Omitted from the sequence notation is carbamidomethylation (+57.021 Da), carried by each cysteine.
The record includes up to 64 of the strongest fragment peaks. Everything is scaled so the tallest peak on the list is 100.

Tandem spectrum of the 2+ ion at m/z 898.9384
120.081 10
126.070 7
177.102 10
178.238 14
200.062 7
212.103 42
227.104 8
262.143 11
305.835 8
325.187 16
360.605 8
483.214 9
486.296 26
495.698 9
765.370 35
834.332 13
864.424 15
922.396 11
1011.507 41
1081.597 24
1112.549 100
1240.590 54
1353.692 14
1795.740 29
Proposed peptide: MTPNLQTFVNSFQNR
Probability: 90%
Mods: none
Calculated monoisotopic mass: 1795.8676 Da
Precursor error: -3.0 ppm
Backbone bonds with an ion: 6 of 14
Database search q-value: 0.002
Neutral mass: 1795.862 Da
Residues the ladder does not order: M1-N4, N10-R15
Labelled peaks: 120.081 is immonium F; 212.103 is internal PN; 325.187 is internal PNL; 765.370 is y6; 864.424 is y7; 1011.507 is y8; 1112.549 is y9; 1240.590 is y10; 1353.692 is y11

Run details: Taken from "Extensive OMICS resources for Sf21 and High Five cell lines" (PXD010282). The study's record names Spodoptera frugiperda and Trichoplusia ni. Sample conditions: strain: High Five; material: cells; extract: tryptic peptides, high pH reversed-phase prefractionated; method: MaxQuant Andromeda peak list, HCD FTMS. The digesting enzyme was trypsin. Fragment peaks have been charge-reduced to 1+ wherever their charge could be determined.